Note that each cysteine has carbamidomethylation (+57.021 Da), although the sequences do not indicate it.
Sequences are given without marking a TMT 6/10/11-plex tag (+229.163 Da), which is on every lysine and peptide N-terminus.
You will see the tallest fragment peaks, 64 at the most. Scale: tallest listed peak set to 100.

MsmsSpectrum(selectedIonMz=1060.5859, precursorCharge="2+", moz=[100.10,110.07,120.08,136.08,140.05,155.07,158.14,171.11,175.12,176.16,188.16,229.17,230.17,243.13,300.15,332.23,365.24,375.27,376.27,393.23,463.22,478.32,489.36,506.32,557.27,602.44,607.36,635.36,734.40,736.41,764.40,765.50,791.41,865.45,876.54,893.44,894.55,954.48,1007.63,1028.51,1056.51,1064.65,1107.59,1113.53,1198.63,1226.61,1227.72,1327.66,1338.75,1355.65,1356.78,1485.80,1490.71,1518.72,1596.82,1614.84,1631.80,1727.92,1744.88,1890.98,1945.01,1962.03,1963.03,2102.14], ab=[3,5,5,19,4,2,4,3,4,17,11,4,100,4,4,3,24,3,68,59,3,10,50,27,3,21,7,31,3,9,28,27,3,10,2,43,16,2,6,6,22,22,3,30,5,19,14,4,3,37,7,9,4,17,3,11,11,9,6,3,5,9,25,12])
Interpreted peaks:
imm(Y)	136.08
int GL	171.11
tag ion	230.17
int IE	243.13
int GLE	300.15
a1	365.24
y1	376.27
b1	393.23
int EYGL	463.22
a2	478.32
y2	489.36
b2	506.32
y3	602.44
a3	607.36
b3	635.36
y10-18^2	734.40
a4	736.41
b4	764.40
y4	765.50
a5	865.45
y5-18	876.54
b5	893.44
y5	894.55
y6	1007.63
a6	1028.51
b6	1056.51
y7	1064.65
b7	1113.53
b8	1226.61
y8	1227.72
a9	1327.66
y9-18	1338.75
b9	1355.65
y10	1485.80
b10	1518.72
y11-18	1596.82
y11	1614.84
b11	1631.80
y12	1727.92
b12	1744.88
Assignment: YIEEEYGLEYILK
Match confidence: firm
Alternatives: -
Molecular formula: C95[13C]8H156N16[15N]2O29 | Mass error: +3.7 ppm | Share of listed intensity explained: 84% | Cleavages seen: 12 of 12 | Protein: tRNA pseudouridine(55) synthase (NEMVEDRAFT_v1g222064, A7T450) | Protein's organism: Nematostella vectensis | Residues the ladder does not order: none

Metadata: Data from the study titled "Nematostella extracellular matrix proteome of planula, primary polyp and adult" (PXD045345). The material is from Nematostella vectensis. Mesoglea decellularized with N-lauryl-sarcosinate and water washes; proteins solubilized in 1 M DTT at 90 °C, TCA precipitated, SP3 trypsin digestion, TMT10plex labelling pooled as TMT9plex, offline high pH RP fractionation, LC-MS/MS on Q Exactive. Sample details: material: decellularized mesoglea (extracellular matrix). Proteins were subjected to digestion with trypsin. The instrument in this experiment was Q Exactive.